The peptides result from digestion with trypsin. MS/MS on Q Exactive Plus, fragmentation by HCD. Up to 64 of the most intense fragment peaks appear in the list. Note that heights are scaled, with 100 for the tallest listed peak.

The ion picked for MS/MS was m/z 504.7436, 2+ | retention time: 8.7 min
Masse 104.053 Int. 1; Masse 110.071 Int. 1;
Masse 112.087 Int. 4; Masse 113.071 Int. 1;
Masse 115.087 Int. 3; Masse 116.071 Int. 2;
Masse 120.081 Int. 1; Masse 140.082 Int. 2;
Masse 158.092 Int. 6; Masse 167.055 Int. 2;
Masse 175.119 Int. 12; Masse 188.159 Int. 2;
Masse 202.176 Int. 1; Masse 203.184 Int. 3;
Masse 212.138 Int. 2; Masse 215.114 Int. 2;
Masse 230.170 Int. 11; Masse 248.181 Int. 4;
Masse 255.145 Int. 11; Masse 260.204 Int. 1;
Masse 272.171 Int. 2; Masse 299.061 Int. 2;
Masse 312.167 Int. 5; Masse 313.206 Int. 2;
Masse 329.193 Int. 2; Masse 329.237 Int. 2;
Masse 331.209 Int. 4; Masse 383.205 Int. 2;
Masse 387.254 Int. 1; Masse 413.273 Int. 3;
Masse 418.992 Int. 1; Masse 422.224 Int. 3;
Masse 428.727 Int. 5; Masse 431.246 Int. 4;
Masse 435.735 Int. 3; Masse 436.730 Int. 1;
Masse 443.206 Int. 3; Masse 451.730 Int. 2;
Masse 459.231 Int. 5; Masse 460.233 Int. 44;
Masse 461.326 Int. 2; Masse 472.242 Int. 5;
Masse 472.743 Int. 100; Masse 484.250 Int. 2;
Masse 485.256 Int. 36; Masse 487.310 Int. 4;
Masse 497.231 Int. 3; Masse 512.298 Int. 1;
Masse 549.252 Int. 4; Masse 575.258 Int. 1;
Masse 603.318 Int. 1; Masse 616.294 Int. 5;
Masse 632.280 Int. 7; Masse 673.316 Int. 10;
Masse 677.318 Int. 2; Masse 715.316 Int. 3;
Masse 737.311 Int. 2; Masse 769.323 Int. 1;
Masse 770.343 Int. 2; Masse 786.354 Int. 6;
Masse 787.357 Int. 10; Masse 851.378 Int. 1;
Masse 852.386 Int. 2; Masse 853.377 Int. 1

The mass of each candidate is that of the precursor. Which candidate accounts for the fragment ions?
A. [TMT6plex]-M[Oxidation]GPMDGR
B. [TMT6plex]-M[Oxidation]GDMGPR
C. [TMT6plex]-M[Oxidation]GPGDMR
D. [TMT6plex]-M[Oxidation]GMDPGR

B = [TMT6plex]-M[Oxidation]GDMGPR. Matching b and y ions: 3 for A, 8 for B, 3 for C and 4 for D.

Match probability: 0.99
Ion assignments:
104.05 → Imm-M
112.09 → Imm-R-NH3
158.09 → y1-NH3+
175.12 → y1+
230.17 → whole tag
255.15 → y2-NH3+
272.17 → y2+
312.17 → y3-NH3+
329.19 → y3+
443.21 → y4-NH3+
460.23 → y4+
472.74 → precursor-CH4SO++
485.26 → b3-CH4SO+
549.25 → b3+
575.26 → y5+
616.29 → b4-CH4SO+
632.28 → y6+
673.32 → b5-CH4SO+
737.31 → b5+